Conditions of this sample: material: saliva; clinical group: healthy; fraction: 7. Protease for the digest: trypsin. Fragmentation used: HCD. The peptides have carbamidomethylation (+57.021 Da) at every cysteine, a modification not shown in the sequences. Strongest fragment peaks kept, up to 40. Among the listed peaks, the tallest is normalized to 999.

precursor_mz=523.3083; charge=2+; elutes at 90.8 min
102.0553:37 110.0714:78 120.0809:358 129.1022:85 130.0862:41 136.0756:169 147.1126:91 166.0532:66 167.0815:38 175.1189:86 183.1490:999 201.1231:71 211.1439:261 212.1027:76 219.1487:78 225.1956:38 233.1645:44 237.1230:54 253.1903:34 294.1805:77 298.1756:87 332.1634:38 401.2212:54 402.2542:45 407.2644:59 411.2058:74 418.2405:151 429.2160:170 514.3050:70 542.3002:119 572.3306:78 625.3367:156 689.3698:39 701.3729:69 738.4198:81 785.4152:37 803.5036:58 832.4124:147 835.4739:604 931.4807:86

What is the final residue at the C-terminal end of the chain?
Lysine, K.

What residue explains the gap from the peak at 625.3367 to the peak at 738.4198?
Delta = 113.0831; match: leucine or isoleucine (L/I) (residue mass 113.0841).

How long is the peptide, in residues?
It has 9 residues.

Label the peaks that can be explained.
imm. F: 120.0809
y1-H2O: 129.1022
y1-NH3: 130.0862
y1: 147.1126
a2: 183.1490
int. LS: 201.1231
b2: 211.1439
y2: 294.1805
int. PLS: 298.1756
int. LSM: 332.1634
y3: 407.2644
y7^2: 418.2405
int. PLSM: 429.2160
prec-H2O^2: 514.3050
int. PLSMI: 542.3002
y5: 625.3367
int. PLSMIF: 689.3698
y6: 738.4198
y7: 835.4739

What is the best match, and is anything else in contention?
{"PIPLSMIFK": "99%"}

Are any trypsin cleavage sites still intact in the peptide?
It has none.

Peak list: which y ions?
y1, y2, y3, y5, y6 and y7.